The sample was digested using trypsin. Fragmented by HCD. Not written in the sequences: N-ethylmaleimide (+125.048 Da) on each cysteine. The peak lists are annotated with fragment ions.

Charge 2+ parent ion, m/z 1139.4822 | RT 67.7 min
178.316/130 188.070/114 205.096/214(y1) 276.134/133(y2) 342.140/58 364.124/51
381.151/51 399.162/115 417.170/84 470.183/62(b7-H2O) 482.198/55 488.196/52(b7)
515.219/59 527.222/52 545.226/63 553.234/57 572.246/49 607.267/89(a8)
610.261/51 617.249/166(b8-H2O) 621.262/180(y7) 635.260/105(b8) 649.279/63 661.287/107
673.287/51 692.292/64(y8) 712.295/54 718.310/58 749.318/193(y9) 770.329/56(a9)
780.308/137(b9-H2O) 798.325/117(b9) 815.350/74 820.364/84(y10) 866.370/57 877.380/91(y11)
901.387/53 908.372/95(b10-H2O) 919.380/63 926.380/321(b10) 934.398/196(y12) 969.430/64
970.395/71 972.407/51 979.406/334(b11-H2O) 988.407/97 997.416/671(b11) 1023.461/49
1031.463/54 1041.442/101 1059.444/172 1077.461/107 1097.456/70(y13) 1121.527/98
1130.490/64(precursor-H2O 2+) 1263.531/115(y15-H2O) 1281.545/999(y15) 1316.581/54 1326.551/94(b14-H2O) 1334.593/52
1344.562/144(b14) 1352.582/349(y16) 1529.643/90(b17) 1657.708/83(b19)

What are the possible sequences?
MGGAGGGFYQAPSYGGAGAGGGSSAW - high

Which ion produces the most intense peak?
m/z 1281.545 is labelled y15, which refers to the last 15 residues (PSYGGAGAGGGSSAW), charge 1+.

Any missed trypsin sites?
No.

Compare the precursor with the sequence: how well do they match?
Error -2.1 ppm vs. calculated m/z 1139.4845.